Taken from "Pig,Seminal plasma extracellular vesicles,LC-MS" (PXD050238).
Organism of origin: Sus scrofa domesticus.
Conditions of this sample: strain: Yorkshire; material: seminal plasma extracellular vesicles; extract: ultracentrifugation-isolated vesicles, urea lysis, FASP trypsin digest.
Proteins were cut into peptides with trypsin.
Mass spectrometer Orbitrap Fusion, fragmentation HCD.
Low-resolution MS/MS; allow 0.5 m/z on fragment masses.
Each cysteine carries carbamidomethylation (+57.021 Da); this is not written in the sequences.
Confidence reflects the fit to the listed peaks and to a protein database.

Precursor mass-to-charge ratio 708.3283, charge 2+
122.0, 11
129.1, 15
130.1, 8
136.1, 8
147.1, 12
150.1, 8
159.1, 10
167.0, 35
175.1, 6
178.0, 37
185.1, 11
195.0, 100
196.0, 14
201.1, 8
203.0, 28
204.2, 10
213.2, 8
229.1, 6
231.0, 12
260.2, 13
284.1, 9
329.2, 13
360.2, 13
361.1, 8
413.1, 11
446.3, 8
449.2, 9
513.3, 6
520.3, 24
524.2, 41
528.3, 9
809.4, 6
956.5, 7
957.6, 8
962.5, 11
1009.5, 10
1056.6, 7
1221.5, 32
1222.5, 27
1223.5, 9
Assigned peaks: 129.1 [y1-H2O]; 147.1 [y1]; 167.0 [a2]; 195.0 [b2]; 260.2 [y2]; 446.3 [y4]; 809.4 [y7]; 1009.5 [y9]; 1221.5 [y11]; 1222.5 [y11 13C]
Suggested sequence: GHPDAESFEADLK
Posterior probability: 99%
Chemical formula: C61H90N16O23
Error: +3.9 ppm
Bond coverage: 6 of 12
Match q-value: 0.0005
Order not fixed by the main ion series: G1-H2, P3-D4, A5-E6, S7-E9, A10-D11